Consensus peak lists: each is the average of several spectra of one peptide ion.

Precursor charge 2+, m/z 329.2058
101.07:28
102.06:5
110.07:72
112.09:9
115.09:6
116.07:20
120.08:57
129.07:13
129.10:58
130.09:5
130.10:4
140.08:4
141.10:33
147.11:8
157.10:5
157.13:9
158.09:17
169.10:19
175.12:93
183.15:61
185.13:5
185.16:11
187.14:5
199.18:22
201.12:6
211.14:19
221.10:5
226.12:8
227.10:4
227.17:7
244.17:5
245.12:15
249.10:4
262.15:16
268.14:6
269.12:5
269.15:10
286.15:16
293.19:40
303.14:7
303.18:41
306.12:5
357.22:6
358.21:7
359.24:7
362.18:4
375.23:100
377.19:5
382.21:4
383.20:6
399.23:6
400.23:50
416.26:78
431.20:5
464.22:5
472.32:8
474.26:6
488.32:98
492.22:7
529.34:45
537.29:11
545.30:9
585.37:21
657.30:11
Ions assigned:
175.12 y1
416.26 y4
529.34 y5
129.07 b2
158.09 y1-NH3
399.23 y4-NH3
101.07 a2
112.09 R-NH3 immonium
Putative IDs:
  GAIAGLR [70%]

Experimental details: Taxon: Escherichia coli. Fragmentation used: HCD.